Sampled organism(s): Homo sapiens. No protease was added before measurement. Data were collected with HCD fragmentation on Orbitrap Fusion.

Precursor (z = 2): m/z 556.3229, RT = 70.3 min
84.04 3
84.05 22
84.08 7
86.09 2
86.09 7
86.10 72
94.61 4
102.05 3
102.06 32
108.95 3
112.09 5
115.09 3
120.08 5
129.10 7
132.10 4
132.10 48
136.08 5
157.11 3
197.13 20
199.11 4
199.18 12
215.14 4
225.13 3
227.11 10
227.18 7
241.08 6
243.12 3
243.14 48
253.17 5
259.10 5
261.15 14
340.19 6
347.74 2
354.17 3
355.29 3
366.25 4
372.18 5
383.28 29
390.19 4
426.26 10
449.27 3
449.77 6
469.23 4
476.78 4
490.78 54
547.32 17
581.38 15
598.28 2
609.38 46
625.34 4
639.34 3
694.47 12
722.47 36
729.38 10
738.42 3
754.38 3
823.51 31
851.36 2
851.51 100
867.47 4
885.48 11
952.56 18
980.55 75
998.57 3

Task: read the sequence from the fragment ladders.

The precursor ion (m/z 556.3229, charge 2+) has a neutral mass of 1110.631 Da.

Stepping through the y ions from the C-terminus, beginning from water plus a proton (19.018):
y1 132.10: +113.08 = L/I
y2 261.15: +129.05 = E
y3 390.19: +129.04 = E
y ion 729.38: +339.19 = a gap (residues unknown)
y ion 885.48: +156.10 = R
y ion 998.57: +113.09 = L/I
From the end of the y ladder to the whole peptide (MH+): 113.07 = L/I

b ions read from the N-terminal end; the starting point is a proton (1.007):
b2 227.18: +226.17 = a gap consistent with L/I + L/I
b3 383.28: +156.10 = R
b5 609.38: +226.10 = perhaps E + P (order unknown)
b6 722.47: +113.09 = L/I
b7 851.51: +129.04 = E
b8 980.55: +129.04 = E
Subtract the last b ion from the whole peptide (MH+, less water): 113.08 = L/I

Reading, N- to C-terminus: LLR[gap 226.10]LEEL (unresolved stretches are given as masses). Any L could be I.

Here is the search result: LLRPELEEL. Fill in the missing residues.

Gap 226.10 -> PE (226.095)
Calculated mass 1110.628 Da; observed 1110.631 Da.

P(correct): 99%
Ions assigned: 84.05: E-H2O immonium, 86.10: L/I immonium, 102.06: E immonium, 112.09: R-NH3 immonium, 132.10: y(1)+, 199.11: internal PE-CO, 199.18: a(2)+, 227.11: internal PE, 227.18: b(2)+, 241.08: internal EE-H2O, 243.14: y(2)-H2O+, 259.10: internal EE, 261.15: y(2)+, 340.19: internal PEL, 355.29: a(3)+, 366.25: b(3)-NH3+, 372.18: y(3)-H2O+, 383.28: b(3)+, 390.19: y(3)+, 426.26: b(7)++, 469.23: internal PELE, 490.78: b(8)++, 547.32: prec-H2O++, 581.38: a(5)+, 598.28: internal PELEE, 609.38: b(5)+, 694.47: a(6)+, 722.47: b(6)+, 729.38: y(6)+, 823.51: a(7)+, 851.51: b(7)+, 867.47: y(7)-H2O+, 885.48: y(7)+, 952.56: a(8)+, 980.55: b(8)+, 998.57: y(8)+